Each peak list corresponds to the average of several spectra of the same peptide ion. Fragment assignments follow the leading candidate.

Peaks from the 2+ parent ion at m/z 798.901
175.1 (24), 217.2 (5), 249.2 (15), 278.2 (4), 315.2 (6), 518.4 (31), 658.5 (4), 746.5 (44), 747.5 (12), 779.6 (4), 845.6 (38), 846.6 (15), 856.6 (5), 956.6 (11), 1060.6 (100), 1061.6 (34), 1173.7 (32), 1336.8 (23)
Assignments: 1060.6 [y9+]; 746.5 [y6+]; 845.6 [y7+]; 1061.6 [y9+ isotope]; 1173.7 [y10+]; 518.4 [y4+]; 175.1 [y1+]; 1336.8 [y11+]; 846.6 [y7+ isotope]; 747.5 [y6+ isotope]; 956.6 [y8-NH3+]
Proposed sequence: MEYLSQVIDETLR
Estimated probability: 99%
Mods: none
Chemical formula: C69H113N17O24S
Bond coverage: 7 of 12
Stretches of unproven order: M1-E2, S5-Q6, I8-D9, E10-L12

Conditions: The sample analysed here came from Zea mays. These are HCD spectra. The fragment scans are low resolution (about ±0.5 m/z).